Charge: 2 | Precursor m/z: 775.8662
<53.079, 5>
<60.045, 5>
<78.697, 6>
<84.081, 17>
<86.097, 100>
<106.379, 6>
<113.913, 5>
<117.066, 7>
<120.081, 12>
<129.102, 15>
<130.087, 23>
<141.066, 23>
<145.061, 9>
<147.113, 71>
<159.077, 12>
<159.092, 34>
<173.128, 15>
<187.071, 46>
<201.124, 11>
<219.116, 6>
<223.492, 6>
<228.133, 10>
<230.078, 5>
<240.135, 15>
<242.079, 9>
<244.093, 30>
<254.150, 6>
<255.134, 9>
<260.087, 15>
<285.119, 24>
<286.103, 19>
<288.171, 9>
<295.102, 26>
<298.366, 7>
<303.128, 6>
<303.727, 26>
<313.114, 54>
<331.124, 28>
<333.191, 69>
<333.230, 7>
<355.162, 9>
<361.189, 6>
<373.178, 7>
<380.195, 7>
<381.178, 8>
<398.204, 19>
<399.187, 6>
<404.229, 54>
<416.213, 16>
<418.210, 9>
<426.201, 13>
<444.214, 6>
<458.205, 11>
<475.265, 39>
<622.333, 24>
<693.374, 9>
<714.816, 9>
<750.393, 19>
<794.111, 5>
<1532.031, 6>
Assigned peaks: 147.113 = y_1, 333.191 = y_2, 404.229 = y_3, 475.265 = y_4, 622.333 = y_5, 693.374 = y_6, 750.393 = y_7, 187.071 = b_2, 244.093 = b_3, 331.124 = b_4, 444.214 = b_5, 129.102 = y_1-H2O, 130.087 = y_1-NH3, 313.114 = b_4-H2O, 426.201 = b_5-H2O, 159.077 = a_2, 303.128 = a_4, 416.213 = a_5, 117.066 = GS-CO internal, 145.061 = GS internal, 173.128 = SL-CO internal, 201.124 = SL internal, 228.133 = LN internal, 230.078 = ND internal, 242.079 = DGS-H2O internal, 260.087 = DGS internal, 361.189 = AFAA internal, 60.045 = imm S, 84.081 = imm K-NH3, 86.097 = imm L/I, 120.081 = imm F, 159.092 = imm W
Matches:
#1 ADGSLNDQGAFAAWK: secure, 99%
PTMs: none; Formula: C68H99N19O23; Calculated mass: 1549.7161 Da; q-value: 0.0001; From protein: Amino acid ABC transporter substrate-binding protein (FTRO_0041350, A0A3F3H1B6); Residues: 184-198; Neutral mass: 1549.718 Da

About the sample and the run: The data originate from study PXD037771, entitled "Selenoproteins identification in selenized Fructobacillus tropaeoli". The biological material was derived from Fructobacillus tropaeoli. The study examines how the lactic acid bacterium Fructobacillus tropaeoli CRL 2034 makes selenoproteins. Cells were grown with 0 or 5 ppm selenium, and their cell-free extracts were separated by size-exclusion chromatography with selenium detection by ICP-MS. The main selenium peak was then digested and analysed by shotgun proteomics. Experimental condition: strain: CRL 2034; material: cell-free extract; medium: MRSf; time: 24 h growth; extract: size-exclusion chromatography selenium peak fraction, trypsin digest. Peptides were produced with trypsin as the protease. The instrument in this experiment was Q Exactive HF; ions were fragmented by HCD.